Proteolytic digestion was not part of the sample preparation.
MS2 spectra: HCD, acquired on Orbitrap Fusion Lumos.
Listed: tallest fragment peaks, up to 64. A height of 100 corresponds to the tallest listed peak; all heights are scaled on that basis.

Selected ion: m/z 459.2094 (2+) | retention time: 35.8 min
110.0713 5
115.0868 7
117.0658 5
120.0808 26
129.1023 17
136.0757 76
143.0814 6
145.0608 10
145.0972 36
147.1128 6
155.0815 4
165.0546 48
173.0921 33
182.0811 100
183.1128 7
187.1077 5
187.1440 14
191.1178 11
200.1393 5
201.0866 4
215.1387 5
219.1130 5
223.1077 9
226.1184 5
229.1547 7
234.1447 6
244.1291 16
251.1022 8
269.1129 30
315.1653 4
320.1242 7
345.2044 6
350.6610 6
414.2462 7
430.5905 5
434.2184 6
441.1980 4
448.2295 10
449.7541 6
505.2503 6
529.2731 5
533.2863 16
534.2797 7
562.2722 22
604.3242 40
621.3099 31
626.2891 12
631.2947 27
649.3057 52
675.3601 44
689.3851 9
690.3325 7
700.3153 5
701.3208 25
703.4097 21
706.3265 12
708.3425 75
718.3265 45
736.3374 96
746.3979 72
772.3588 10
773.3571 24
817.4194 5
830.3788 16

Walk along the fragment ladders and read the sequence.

The precursor, m/z 459.2094 with charge state 2+, has neutral mass 916.404 Da.

y series, C-terminal residue first, counted from water plus a proton (19.018):
y1 182.0811: +163.0633 = Y
y2 269.1129: +87.0318 = S
y? 626.2891: +357.1762 = a gap, not read here
y? 773.3571: +147.0680 = F
y? 830.3788: +57.0217 = G
MH+ - last y ion: 87.03 = S

b-ion ladder, read starting at the N-terminus, from a single proton (1.007):
b2 145.0608: +144.0535 = maybe G + S; order not shown
b4 448.2295: +303.1687 = maybe F + R; order not shown
b5 505.2503: +57.0208 = G
b6 562.2722: +57.0219 = G
b7 649.3057: +87.0335 = S
b8 736.3374: +87.0317 = S
MH+ - H2O - last b ion: 163.06 = Y

b 448.2295 plus y 626.2891 differs from the neutral mass plus two protons by 156.10 = R

Assigned peptide SGFRGGSSY, theoretical mass 916.404 Da.

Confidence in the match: 99%
Fragment ions:
m/z 117.0658: a2
m/z 120.0808: imm(F)
m/z 136.0757: imm(Y)
m/z 145.0608: b2
m/z 182.0811: y1
m/z 251.1022: y2-H2O
m/z 269.1129: y2
m/z 448.2295: b4
m/z 505.2503: b5
m/z 534.2797: a6
m/z 562.2722: b6
m/z 621.3099: a7
m/z 626.2891: y6
m/z 631.2947: b7-H2O
m/z 649.3057: b7
m/z 708.3425: a8
m/z 718.3265: b8-H2O
m/z 736.3374: b8
m/z 773.3571: y7
m/z 830.3788: y8